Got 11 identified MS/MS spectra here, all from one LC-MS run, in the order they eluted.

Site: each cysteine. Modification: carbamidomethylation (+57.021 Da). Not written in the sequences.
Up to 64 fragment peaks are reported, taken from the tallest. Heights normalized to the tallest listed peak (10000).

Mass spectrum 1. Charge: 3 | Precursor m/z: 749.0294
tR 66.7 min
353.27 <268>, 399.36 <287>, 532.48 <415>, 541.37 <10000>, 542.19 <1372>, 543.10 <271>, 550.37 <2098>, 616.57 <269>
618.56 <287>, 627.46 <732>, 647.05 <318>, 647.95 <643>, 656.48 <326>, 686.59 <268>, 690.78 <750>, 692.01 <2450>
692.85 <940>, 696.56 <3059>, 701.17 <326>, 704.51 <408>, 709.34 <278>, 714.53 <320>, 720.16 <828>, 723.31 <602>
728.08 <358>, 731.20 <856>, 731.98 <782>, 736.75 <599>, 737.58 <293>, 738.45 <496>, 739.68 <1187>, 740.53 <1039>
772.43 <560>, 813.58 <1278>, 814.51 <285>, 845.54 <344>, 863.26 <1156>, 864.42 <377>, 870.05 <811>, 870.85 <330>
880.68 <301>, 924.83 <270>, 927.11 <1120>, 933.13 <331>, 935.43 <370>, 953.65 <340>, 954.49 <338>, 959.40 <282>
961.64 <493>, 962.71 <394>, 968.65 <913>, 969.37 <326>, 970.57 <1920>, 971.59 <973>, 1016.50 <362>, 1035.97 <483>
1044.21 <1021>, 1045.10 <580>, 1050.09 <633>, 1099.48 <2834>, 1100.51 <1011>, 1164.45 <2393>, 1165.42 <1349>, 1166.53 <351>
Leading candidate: SAFSNLKDEGDSRETLNAYK (high)
Annotation: 541.37 is y9^2; 696.56 is y18^3; 692.01 is y12^2; 1164.45 is b11; 970.57 is y17^2; 1165.42 is b11 iso1; 813.58 is y14^2; 863.26 is b8; 927.11 is y16^2; 1044.21 is y18^2; 968.65 is b18^2; 720.16 is y19^3; 870.05 is y15^2; 627.46 is y11^2; 1050.09 is b19^2; 704.51 is b13^2; 864.42 is b8 iso1; 933.13 is b17^2; 709.34 is y6

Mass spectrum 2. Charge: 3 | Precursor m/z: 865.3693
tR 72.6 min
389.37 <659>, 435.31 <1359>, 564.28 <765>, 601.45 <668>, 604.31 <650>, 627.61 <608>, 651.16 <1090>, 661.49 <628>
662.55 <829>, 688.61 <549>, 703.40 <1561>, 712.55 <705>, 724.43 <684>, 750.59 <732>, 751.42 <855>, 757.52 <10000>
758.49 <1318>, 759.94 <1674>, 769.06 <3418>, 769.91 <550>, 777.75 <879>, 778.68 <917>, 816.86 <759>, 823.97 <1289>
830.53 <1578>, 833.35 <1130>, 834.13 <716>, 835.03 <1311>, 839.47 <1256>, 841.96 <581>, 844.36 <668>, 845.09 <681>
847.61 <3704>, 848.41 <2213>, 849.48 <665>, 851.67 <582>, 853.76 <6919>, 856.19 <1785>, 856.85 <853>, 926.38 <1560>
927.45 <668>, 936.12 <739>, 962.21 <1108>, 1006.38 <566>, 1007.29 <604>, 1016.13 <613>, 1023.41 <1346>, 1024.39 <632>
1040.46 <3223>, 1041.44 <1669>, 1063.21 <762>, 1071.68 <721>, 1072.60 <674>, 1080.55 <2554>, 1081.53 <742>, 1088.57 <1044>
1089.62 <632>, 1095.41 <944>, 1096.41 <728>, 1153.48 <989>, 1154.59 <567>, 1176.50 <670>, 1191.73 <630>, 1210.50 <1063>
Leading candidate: DDNQIHGDTVSASTLNSDCEPYR (fairly high)
Annotation: 769.06 is b15-H2O^2; 1040.46 is y8; 1080.55 is b20^2; 1041.44 is y8 iso1; 926.38 is y7; 435.31 is y3; 1023.41 is y8-NH3; 835.03 is b16^2; 839.47 is y6; 1210.50 is b22^2; 1153.48 is y9; 1095.41 is b10; 777.75 is b15^2; 564.28 is y4; 936.12 is b18^2; 1096.41 is b10 iso1; 724.43 is y5; 927.45 is y7 iso1; 1024.39 is y8-NH3 iso1; 1016.13 is b19^2; 1154.59 is y9 iso1

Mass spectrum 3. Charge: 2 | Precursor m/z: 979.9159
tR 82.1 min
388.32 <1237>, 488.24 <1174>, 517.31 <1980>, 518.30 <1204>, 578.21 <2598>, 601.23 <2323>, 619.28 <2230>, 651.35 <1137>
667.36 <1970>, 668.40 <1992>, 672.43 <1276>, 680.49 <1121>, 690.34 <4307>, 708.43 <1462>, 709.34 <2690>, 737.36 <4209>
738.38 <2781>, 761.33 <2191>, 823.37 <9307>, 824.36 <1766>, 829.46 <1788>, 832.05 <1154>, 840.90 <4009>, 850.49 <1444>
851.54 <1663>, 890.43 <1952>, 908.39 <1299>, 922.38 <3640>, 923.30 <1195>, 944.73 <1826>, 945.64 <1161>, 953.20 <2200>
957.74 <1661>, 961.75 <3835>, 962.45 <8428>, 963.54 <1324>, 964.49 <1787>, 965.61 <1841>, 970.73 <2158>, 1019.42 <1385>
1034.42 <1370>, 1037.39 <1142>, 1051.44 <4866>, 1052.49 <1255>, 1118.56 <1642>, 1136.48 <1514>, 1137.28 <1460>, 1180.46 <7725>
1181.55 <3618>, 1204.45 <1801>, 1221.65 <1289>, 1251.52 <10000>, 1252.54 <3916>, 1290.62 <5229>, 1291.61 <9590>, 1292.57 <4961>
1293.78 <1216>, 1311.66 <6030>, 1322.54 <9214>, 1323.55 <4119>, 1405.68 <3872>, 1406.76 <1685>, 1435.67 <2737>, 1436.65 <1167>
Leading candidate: SYDGTLAAEEVNMDGDSGK (high)
Annotation: 1251.52 is y12; 823.37 is y8; 1322.54 is y13; 1180.46 is y11; 1051.44 is y10; 690.34 is b7-H2O; 1323.55 is y13 iso1; 1252.54 is y12 iso1; 922.38 is y9; 1181.55 is y11 iso1; 1435.67 is y14; 709.34 is y7; 578.21 is y6; 619.28 is b6-H2O; 761.33 is b8-H2O; 890.43 is b9-H2O; 824.36 is y8 iso1; 1118.56 is b11-H2O; 1136.48 is b11; 708.43 is b7; 1019.42 is b10-H2O; 1034.42 is y10-NH3; 908.39 is b9; 1052.49 is y10 iso1; 923.30 is y9 iso1; 1436.65 is y14 iso1; 1037.39 is b10

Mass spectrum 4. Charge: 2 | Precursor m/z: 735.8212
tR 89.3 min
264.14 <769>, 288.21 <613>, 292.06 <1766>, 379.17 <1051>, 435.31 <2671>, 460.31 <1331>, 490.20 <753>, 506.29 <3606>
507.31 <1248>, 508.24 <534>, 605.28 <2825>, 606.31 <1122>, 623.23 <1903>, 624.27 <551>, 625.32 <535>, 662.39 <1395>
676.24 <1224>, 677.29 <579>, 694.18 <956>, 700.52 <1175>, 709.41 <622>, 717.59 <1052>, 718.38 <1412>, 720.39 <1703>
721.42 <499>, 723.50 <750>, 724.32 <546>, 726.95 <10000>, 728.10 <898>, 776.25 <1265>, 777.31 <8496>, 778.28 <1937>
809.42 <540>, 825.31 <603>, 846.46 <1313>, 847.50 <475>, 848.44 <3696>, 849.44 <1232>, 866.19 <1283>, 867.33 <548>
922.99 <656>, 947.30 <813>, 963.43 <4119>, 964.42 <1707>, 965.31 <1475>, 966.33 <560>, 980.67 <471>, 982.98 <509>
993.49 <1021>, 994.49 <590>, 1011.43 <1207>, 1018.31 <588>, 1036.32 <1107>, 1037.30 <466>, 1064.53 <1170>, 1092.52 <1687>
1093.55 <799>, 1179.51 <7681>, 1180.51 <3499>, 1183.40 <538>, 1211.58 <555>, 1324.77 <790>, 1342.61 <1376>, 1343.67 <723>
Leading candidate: CMSEDAGDVAFLR (high)
Annotation: 726.95 is precursor-H2O^2; 777.31 is y7; 1179.51 is y11; 963.43 is y9; 848.44 is y8; 506.29 is y4; 1180.51 is y11 iso1; 605.28 is y5; 435.31 is y3; 778.28 is y7 iso1; 623.23 is b5; 292.06 is b2; 964.42 is y9 iso1; 720.39 is y6; 1092.52 is y10; 866.19 is b8; 507.31 is y4 iso1; 849.44 is y8 iso1; 676.24 is b6-H2O; 606.31 is y5 iso1; 1036.32 is b10; 379.17 is b3; 694.18 is b6; 947.30 is b9-H2O; 1093.55 is y10 iso1; 264.14 is a2; 490.20 is b4-H2O; 288.21 is y2; 1018.31 is b10-H2O; 677.29 is b6-H2O iso1; 624.27 is b5 iso1; 867.33 is b8 iso1; 1183.40 is b11; 721.42 is y6 iso1; 1037.30 is b10 iso1

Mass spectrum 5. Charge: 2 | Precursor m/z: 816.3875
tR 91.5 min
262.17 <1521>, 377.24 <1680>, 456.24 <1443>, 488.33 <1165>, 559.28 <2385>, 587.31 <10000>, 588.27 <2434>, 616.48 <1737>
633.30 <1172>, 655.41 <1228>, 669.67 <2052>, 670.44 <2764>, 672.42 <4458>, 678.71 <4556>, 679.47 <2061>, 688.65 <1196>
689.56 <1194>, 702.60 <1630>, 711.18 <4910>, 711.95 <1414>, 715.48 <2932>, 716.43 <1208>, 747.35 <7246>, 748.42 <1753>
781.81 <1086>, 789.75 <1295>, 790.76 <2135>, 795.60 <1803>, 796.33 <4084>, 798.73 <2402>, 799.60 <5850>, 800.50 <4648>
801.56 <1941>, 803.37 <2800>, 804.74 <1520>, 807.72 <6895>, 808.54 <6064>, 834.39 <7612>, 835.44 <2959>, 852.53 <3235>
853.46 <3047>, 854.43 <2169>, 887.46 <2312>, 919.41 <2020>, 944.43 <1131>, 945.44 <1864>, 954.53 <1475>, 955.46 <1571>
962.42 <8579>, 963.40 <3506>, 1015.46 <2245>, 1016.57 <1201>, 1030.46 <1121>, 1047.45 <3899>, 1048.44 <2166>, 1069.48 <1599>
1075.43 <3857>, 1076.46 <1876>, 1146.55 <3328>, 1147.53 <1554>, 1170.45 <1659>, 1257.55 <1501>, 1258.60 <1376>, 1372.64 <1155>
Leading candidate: IYWTNTGYDTIER (fairly high)
Annotation: 807.72 is precursor-H2O^2; 678.71 is y11^2 or b5; 796.33 is y6; 853.46 is y7; 954.53 is y8; 633.30 is y5

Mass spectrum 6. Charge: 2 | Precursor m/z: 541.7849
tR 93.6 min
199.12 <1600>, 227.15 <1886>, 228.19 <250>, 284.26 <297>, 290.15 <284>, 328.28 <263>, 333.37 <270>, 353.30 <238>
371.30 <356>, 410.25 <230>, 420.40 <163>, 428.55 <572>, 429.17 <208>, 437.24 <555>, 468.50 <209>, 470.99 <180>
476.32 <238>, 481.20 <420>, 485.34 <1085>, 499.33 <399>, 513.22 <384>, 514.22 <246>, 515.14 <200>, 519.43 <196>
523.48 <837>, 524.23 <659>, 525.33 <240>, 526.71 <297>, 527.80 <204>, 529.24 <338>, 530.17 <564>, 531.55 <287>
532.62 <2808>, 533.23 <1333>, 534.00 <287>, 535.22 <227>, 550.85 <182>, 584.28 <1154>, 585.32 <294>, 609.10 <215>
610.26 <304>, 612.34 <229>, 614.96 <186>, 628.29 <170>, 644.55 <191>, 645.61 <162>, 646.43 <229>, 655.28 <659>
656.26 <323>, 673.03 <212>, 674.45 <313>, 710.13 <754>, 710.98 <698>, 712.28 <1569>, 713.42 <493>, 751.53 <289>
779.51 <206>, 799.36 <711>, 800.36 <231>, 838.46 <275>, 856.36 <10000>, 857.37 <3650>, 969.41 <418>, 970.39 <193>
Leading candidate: ILGSGAFFDR (high)
Annotation: 856.36 is y8; 857.37 is y8 iso1; 532.62 is precursor-H2O^2; 227.15 is b2; 199.12 is a2; 712.28 is y6; 584.28 is y4; 485.34 is y9^2; 799.36 is y7; 655.28 is y5; 437.24 is y3; 713.42 is y6 iso1; 481.20 is b6-H2O; 969.41 is y9; 499.33 is b6; 371.30 is b4; 656.26 is y5 iso1; 284.26 is b3; 585.32 is y4 iso1; 290.15 is y2; 838.46 is y8-H2O; 353.30 is b4-H2O; 800.36 is y7 iso1; 410.25 is b5-H2O; 646.43 is b7; 970.39 is y9 iso1; 628.29 is b7-H2O

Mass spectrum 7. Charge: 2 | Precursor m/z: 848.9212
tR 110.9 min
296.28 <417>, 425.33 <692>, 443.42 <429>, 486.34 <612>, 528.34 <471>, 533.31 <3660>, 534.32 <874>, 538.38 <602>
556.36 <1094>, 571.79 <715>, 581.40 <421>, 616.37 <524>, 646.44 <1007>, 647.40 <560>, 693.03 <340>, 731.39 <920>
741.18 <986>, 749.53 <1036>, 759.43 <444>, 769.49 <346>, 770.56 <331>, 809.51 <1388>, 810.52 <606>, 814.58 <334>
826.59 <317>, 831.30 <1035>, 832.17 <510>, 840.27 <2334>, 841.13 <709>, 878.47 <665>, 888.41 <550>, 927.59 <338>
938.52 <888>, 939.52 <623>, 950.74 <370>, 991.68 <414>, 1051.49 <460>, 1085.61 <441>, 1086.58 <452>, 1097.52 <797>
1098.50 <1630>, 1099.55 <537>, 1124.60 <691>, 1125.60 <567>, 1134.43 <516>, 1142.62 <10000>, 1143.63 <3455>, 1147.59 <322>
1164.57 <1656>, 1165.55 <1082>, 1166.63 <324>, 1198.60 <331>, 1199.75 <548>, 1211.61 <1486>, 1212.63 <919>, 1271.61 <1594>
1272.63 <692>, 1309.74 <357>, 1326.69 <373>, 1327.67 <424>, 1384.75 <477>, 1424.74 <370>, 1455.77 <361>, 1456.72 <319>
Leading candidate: KLEDSWEYLPGGFR (high)
Annotation: 533.31 is y5; 840.27 is precursor-H2O^2; 1164.57 is b9; 1211.61 is y10; 809.51 is y7; 556.36 is b5-NH3; 1165.55 is b9 iso1; 646.44 is y6; 731.39 is a6; 1212.63 is y10 iso1; 938.52 is y8; 534.32 is y5 iso1; 1124.60 is y9; 939.52 is y8 iso1; 486.34 is b4; 810.52 is y7 iso1; 1125.60 is y9 iso1; 647.40 is y6 iso1; 888.41 is b7; 1051.49 is b8; 759.43 is b6; 1326.69 is y11; 1455.77 is y12; 1147.59 is b9-NH3; 1456.72 is y12 iso1

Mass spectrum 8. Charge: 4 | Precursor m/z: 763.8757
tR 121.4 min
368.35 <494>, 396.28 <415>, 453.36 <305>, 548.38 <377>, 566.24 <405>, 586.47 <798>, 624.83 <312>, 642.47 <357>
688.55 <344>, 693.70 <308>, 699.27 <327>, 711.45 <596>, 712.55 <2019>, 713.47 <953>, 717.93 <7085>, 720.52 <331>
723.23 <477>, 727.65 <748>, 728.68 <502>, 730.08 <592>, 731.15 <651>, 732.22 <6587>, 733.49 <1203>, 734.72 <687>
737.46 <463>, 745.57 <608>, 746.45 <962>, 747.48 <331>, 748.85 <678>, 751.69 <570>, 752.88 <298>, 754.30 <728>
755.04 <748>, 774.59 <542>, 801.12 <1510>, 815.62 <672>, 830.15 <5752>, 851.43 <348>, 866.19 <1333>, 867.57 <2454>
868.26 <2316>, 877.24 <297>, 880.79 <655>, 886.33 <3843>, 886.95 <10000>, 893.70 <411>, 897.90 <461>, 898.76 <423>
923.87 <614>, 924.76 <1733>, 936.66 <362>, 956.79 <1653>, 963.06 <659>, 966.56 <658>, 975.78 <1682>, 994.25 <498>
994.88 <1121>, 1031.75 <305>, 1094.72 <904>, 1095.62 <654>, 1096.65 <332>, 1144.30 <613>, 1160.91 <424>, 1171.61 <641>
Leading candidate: AGGPLGLSIVGGSDHSSHPFGMEEPGVFVSK (high)
Annotation: 830.15 is y24^3; 886.33 is y26^3; 868.26 is y16^2; 712.55 is y13^2; 975.78 is y29^3; 956.79 is y28^3 or b21-H2O^2; 801.12 is y23^3; 733.49 is y7; 994.88 is y30^3; 1094.72 is y21^2; 396.28 is b5; 566.24 is b7; 548.38 is b7-H2O; 936.66 is y17^2; 453.36 is b6

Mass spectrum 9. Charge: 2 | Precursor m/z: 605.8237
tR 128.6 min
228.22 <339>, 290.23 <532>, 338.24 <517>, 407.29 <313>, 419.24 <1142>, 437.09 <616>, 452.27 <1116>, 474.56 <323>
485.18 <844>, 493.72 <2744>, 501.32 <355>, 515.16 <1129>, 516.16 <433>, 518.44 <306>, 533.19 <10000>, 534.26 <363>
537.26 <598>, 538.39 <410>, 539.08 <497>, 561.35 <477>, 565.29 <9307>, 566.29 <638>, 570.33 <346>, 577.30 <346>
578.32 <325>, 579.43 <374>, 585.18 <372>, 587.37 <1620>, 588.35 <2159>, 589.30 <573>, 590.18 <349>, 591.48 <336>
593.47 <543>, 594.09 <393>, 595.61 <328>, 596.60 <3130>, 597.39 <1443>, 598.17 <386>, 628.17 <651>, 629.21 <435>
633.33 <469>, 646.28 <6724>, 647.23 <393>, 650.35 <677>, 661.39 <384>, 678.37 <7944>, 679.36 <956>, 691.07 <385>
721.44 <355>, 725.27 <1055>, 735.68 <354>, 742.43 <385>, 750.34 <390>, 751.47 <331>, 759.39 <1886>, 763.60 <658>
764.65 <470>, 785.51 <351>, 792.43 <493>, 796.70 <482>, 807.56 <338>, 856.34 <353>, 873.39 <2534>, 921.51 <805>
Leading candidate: (-17.03)-QIINLINEDR (high)
Annotation: 533.19 is y4; 565.29 is b5; 678.37 is b6; 646.28 is y5; 596.60 is precursor-H2O^2; 493.72 is y8^2; 873.39 is y7; 759.39 is y6; 419.24 is y3; 515.16 is y4-H2O; 452.27 is b4; 679.36 is b6 iso1; 921.51 is b8; 650.35 is a6; 628.17 is y5-H2O; 566.29 is b5 iso1; 537.26 is a5; 290.23 is y2; 338.24 is b3; 792.43 is b7; 647.23 is y5 iso1; 742.43 is y6-NH3; 661.39 is b6-NH3; 534.26 is y4 iso1; 856.34 is y7-NH3

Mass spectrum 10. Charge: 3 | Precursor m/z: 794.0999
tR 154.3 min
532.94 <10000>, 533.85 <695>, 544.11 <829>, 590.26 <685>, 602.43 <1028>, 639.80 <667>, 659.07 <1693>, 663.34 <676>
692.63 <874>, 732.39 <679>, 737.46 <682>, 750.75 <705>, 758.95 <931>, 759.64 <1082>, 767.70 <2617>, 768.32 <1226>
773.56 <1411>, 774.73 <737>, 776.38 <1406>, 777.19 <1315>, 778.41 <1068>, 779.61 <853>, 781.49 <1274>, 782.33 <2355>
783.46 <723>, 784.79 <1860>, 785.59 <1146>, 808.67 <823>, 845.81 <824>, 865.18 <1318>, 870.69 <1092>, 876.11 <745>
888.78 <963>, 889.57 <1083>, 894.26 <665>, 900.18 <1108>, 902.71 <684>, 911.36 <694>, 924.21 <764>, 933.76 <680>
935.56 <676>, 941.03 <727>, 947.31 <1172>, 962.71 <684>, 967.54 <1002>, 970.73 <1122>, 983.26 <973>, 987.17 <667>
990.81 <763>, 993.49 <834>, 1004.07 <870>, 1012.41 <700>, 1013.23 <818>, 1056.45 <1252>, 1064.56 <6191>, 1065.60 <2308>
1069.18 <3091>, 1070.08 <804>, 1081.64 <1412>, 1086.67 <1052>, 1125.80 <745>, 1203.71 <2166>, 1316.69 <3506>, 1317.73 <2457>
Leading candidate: LDLVYNPLGAFLPPPQGQLAEK (fairly high)
Annotation: 532.94 is y10^2; 1064.56 is y10; 1316.69 is b12; 1317.73 is b12 iso1; 1065.60 is y10 iso1; 1203.71 is b11; 659.07 is b12^2; 773.56 is y7; 1056.45 is b10; 970.73 is y18^2; 870.69 is y8; 602.43 is b11^2; 967.54 is y9; 774.73 is y7 iso1

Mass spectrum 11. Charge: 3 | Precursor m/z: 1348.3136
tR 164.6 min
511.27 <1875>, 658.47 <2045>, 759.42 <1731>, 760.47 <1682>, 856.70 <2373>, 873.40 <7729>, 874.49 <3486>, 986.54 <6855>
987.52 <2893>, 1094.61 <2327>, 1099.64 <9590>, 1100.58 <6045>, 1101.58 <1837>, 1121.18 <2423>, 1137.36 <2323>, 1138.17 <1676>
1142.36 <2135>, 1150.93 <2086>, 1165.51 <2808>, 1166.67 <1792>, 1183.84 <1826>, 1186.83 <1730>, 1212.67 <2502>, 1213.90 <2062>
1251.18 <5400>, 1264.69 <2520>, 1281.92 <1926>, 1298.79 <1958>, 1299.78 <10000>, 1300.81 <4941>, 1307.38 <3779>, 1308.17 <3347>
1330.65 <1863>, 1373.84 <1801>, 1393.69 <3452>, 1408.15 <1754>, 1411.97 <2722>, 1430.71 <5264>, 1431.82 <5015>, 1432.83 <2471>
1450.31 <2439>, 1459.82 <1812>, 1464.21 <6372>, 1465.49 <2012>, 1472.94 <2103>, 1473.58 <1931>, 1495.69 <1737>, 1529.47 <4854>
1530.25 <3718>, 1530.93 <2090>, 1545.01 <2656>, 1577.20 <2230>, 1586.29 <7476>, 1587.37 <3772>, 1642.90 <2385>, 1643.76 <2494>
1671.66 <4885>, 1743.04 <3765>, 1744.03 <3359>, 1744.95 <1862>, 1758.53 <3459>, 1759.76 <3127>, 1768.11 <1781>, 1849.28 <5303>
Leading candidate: PEPEHMEEGEVETFAFQAEIAQLMSLIINTFYSNK (fairly high)
Annotation: 1299.78 is y11; 1099.64 is y9; 873.40 is y7; 986.54 is y8; 1100.58 is y9 iso1; 1430.71 is y12; 1431.82 is y12 iso1; 1300.81 is y11 iso1; 1671.66 is y14; 1529.47 is b27^2; 1307.38 is b23^2; 1743.04 is y15; 874.49 is y7 iso1; 1393.69 is b12; 1744.03 is y15 iso1; 987.52 is y8 iso1; 1165.51 is b10; 1264.69 is b11; 1212.67 is y10; 1642.90 is b29^2; 1094.61 is b19^2; 1472.94 is b26^2; 1150.93 is b20^2; 658.47 is y5; 511.27 is y4; 1166.67 is b10 iso1; 759.42 is y6; 1186.83 is b21^2

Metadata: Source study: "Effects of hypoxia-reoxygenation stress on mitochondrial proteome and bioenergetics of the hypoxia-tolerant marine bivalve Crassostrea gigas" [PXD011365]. The sample material stems from Magallana gigas. Conditions of this sample: material: gill mitochondria; extract: phosphoprotein-enriched mitochondrial proteins. Digestion: trypsin. Dissociation method: CID. Fragment tolerance: 0.5 m/z.